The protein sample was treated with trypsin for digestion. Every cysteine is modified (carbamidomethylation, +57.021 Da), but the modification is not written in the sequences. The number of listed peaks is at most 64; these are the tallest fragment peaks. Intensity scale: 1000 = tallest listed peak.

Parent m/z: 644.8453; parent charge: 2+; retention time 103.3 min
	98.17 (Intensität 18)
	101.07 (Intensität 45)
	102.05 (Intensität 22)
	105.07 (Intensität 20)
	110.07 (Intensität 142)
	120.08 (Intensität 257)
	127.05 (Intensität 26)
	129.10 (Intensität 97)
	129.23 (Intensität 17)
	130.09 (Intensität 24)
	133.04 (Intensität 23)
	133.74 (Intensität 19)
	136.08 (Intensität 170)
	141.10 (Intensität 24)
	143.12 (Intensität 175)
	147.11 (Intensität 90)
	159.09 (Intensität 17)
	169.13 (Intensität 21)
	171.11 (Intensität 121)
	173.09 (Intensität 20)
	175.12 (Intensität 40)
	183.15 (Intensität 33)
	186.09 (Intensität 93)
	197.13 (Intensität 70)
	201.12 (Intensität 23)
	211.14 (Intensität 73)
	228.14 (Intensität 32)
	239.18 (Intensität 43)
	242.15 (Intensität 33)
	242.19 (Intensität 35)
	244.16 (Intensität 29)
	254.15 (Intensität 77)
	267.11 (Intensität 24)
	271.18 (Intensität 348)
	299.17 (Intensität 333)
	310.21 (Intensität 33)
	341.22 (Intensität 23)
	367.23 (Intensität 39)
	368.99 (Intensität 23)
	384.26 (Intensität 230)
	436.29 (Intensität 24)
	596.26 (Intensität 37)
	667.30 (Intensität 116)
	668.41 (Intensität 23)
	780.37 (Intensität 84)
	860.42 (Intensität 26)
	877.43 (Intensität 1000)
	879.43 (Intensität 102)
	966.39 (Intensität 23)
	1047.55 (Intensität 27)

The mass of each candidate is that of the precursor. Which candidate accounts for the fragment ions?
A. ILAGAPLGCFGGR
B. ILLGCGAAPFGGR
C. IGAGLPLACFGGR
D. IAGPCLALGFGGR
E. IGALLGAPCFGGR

IGAGLPLACFGGR (C). b and y ions matched in the spectrum: 2 for A, 1 for B, 9 for C, 3 for D and 5 for E.

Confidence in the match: 0.99
Peak assignments: 120.08 -> imm(F), 133.04 -> imm(C(cam)), 143.12 -> a2, 171.11 -> b2, 175.12 -> y1, 183.15 -> int LP-CO, 186.09 -> int GAG, 211.14 -> int LP, 242.15 -> b3, 271.18 -> a4, 299.17 -> b4, 596.26 -> y5, 667.30 -> y6, 780.37 -> y7, 860.42 -> y8-NH3, 877.43 -> y8, 1047.55 -> y10